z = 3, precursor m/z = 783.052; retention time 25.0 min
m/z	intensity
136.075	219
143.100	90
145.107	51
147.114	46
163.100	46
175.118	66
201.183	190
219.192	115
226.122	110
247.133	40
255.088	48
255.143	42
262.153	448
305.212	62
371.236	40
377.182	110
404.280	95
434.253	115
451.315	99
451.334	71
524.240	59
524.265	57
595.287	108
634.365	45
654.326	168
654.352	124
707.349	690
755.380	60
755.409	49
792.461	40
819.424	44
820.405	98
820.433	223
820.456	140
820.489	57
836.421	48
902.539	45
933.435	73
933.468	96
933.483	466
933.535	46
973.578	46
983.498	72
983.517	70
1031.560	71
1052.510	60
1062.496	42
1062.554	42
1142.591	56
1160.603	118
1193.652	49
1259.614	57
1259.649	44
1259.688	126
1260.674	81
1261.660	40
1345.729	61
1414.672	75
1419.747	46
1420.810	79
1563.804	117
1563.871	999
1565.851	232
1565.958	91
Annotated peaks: 136.075: Imm-Y; 175.118: y1; 262.153: y2; 305.212: intact tag; 377.182: y3; 434.253: b1; 524.240: y4; 595.287: y5; 707.349: b4; 820.433: b5; 836.421: y7; 933.483: y8; 983.498: b6; 1052.510: b7-H2O; 1259.614: y11-H2O; 1414.672: b10
Suggested sequence: [iTRAQ8plex]-ETGDIYSTNEPQLAFN[Deamidated]SR 99%
Modifications: an iTRAQ 8-plex tag on the N-terminus and deamidation on N16 | Intensity explained: 38% | Backbone bonds with an ion: 11 of 17 | Precursor neutral mass: 2346.134 Da | Order taken from the database: T2-D4, S7-E10, Q12-L13

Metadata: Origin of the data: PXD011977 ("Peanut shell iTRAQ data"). The sample was taken from Arachis hypogaea. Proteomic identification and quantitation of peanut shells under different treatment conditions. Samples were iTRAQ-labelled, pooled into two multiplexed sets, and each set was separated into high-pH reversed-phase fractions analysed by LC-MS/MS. Conditions of this sample: run type: fraction series; material: shell; extract: high-pH reversed-phase peptide fraction; itraq channels: mixed treatment conditions. Cleavage enzyme: trypsin. The instrument used was TripleTOF 5600.